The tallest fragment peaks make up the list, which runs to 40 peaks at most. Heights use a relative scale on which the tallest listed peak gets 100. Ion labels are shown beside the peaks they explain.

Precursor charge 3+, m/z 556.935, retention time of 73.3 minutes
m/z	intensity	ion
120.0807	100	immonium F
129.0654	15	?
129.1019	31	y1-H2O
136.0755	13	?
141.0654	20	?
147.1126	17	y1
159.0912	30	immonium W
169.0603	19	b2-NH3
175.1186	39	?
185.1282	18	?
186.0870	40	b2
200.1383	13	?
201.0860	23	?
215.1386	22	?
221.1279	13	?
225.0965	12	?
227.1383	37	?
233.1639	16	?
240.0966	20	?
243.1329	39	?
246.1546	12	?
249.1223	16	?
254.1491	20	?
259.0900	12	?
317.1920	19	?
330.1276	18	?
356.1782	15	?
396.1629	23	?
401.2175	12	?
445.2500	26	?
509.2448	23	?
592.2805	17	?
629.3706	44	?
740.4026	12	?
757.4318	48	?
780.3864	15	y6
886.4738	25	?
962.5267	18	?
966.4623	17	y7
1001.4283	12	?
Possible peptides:
  ANLFEQWNEDFKK (likely, 80%)

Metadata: Organism(s): Mus musculus. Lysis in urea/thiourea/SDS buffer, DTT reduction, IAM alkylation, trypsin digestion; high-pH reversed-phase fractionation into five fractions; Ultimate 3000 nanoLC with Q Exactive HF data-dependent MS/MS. The sample: material: male germ cells; fraction: fraction 3. Digested with trypsin. Instrument used: Q Exactive HF. Fragmentation used: HCD.